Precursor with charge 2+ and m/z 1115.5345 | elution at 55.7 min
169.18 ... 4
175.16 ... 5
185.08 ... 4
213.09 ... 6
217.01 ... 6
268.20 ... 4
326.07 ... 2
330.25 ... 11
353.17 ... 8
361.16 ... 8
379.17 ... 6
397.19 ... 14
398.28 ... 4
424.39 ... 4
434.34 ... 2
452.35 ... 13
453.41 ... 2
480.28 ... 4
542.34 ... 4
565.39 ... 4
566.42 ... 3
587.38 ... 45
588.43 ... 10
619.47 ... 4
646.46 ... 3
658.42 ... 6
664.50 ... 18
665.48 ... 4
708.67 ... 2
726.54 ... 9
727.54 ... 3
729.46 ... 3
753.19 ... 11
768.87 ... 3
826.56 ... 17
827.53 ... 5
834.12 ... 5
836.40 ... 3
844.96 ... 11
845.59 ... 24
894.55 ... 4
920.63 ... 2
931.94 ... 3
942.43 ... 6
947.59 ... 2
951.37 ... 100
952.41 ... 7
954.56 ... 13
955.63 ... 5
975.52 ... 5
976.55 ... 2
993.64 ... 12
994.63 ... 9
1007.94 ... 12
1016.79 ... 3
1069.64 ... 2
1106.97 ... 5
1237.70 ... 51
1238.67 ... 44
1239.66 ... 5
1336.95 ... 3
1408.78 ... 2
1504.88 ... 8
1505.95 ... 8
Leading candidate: TDIPDPSPAVPADQPAAPEGER
Match confidence: 0.99
Next best: none close
Molecular formula: C95H148N26O36
Calculated mass: 2229.0550 Da
Precursor error: -0.2 ppm
Bond coverage: 14 of 21
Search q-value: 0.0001
Fragment annotation:
169.18 ... 4 none
175.16 ... 5 y1
185.08 ... 4 none
213.09 ... 6 none
217.01 ... 6 none
268.20 ... 4 none
326.07 ... 2 none
330.25 ... 11 b3
353.17 ... 8 none
361.16 ... 8 y3
379.17 ... 6 none
397.19 ... 14 none
398.28 ... 4 none
424.39 ... 4 none
434.34 ... 2 none
452.35 ... 13 none
453.41 ... 2 none
480.28 ... 4 none
542.34 ... 4 b5
565.39 ... 4 none
566.42 ... 3 none
587.38 ... 45 y5
588.43 ... 10 y5 isotope
619.47 ... 4 y12++
646.46 ... 3 none
658.42 ... 6 y6
664.50 ... 18 none
665.48 ... 4 none
708.67 ... 2 none
726.54 ... 9 b7
727.54 ... 3 b7 isotope
729.46 ... 3 y7
753.19 ... 11 y15++
768.87 ... 3 none
826.56 ... 17 y8
827.53 ... 5 y8 isotope
834.12 ... 5 none
836.40 ... 3 none
844.96 ... 11 y17++
845.59 ... 24 none
894.55 ... 4 b9
920.63 ... 2 none
931.94 ... 3 none
942.43 ... 6 none
947.59 ... 2 none
951.37 ... 100 y19++
952.41 ... 7 none
954.56 ... 13 y9
955.63 ... 5 y9 isotope
975.52 ... 5 b10-H2O
976.55 ... 2 none
993.64 ... 12 b10
994.63 ... 9 b10 isotope
1007.94 ... 12 y20++
1016.79 ... 3 none
1069.64 ... 2 y10
1106.97 ... 5 none
1237.70 ... 51 y12
1238.67 ... 44 y12 isotope
1239.66 ... 5 none
1336.95 ... 3 none
1408.78 ... 2 none
1504.88 ... 8 y15
1505.95 ... 8 y15 isotope

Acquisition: The biological source of the sample is Methylorubrum extorquens PA1. Sample conditions: strain: PA1; material: bacterial cells. Proteolytic enzyme: trypsin. Fragmentation was carried out by HCD, with Orbitrap Fusion as the instrument. Fragment m/z values are accurate only to about 0.5.